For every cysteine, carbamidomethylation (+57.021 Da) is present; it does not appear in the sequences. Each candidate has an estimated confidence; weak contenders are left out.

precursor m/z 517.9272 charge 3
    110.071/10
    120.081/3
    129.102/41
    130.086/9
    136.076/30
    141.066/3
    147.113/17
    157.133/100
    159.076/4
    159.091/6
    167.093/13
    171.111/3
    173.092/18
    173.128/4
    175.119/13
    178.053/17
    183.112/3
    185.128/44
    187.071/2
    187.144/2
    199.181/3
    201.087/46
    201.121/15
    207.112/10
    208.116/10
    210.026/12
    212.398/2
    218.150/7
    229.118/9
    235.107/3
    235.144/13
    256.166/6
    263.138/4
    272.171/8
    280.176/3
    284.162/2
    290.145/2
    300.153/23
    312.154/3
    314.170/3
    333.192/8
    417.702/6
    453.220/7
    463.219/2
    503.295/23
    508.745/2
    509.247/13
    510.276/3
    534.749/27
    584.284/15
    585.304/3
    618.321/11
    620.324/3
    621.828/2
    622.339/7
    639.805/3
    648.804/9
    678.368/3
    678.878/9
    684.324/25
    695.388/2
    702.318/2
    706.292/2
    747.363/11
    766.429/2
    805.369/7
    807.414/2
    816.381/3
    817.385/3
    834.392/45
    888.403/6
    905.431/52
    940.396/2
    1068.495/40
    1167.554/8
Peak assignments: [(147.113, "y1"), (503.295, "y4"), (618.321, "y5"), (747.363, "y6"), (834.392, "y7"), (417.702, "y7++"), (905.431, "y8"), (453.220, "y8++"), (1068.495, "y9"), (534.749, "y9++"), (1167.554, "y10"), (584.284, "y10++"), (648.804, "y11++"), (684.324, "y12++"), (185.128, "b2"), (256.166, "b3"), (129.102, "y1-H2O"), (130.086, "y1-NH3"), (208.116, "y3-NH3++"), (816.381, "y7-H2O"), (888.403, "y8-NH3"), (639.805, "y11-H2O++"), (157.133, "a2"), (141.066, "int AS-H2O"), (159.076, "int AS"), (173.092, "int AE-CO"), (187.071, "int DA"), (201.087, "int AE"), (201.121, "int EV-CO"), (207.112, "int YA-CO"), (229.118, "int EV"), (235.107, "int YA"), (235.144, "int VY-CO"), (263.138, "int VY"), (300.153, "int AEV"), (314.170, "int LAE"), (463.219, "int AEVY"), (136.076, "immonium Y")]
Putative peptide: ALAEVYASEDAREK 99%
Modifications: none
Molecular formula: C66H106N18O25
Mass error: +1.4 ppm
Share of listed intensity explained: 79%
Bonds covered: 10 of 13
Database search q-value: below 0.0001
Source protein: Catalase-peroxidase (katG, A0A9R0NXZ1)
Residues: 723-736
Protein's organism: Amycolatopsis mediterranei
Measured neutral mass: 1550.760 Da
Stretches of unproven order: A1-L2, A11-E13

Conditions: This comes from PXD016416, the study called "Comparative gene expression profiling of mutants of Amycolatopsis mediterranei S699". The sample analysed here came from Amycolatopsis mediterranei S699. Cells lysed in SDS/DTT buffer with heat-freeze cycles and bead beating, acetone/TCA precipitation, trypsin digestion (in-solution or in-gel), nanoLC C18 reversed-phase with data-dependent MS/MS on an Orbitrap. Experimental condition: material: cells. Digestion: trypsin. Instrument of acquisition: Q Exactive.